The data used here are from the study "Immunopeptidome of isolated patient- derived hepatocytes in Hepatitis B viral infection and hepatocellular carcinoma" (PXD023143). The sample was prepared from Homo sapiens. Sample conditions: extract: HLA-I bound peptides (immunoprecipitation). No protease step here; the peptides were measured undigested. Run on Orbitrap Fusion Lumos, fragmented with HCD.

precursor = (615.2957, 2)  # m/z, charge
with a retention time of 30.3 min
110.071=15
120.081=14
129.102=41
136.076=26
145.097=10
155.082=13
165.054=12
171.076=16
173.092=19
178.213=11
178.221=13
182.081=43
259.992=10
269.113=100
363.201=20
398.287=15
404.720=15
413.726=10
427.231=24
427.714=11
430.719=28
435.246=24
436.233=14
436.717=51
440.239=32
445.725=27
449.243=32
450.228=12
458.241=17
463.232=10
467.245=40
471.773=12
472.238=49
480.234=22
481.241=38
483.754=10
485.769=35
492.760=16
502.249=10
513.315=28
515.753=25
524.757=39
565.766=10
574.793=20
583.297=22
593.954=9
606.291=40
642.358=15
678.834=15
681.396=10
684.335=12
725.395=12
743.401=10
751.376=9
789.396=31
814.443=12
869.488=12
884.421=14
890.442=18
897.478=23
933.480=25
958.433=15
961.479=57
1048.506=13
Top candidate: RKLDEM[Oxidation]TASY 0.99
PTMs: oxidation on M6; Chemical formula: C51H84N14O19S; Explained intensity: 52%; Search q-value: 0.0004; Neutral mass: 1228.577 Da; Residues the ladder does not order: R1-L3
Matched peaks:
* 269.113 = y2
* 961.479 = b8
* 436.717 = b7-H2O++
* 472.238 = b8-H2O++
* 182.081 = y1
* 606.291 = parent-H2O++
* 524.757 = b9++
* 481.241 = b8++
* 789.396 = b6
* 513.315 = b4
* 445.725 = b7++
* 136.076 = Imm-Y
* 515.753 = b9-H2O++
* 933.480 = a8
* 897.478 = b8-CH4SO
* 583.297 = parent-CH4SO++
* 173.092 = TA internal
* 890.442 = b7
* 642.358 = b5
* 398.287 = b3
* 1048.506 = b9
* 155.082 = TA-H2O internal
* 725.395 = b6-CH4SO
* 145.097 = TA-CO internal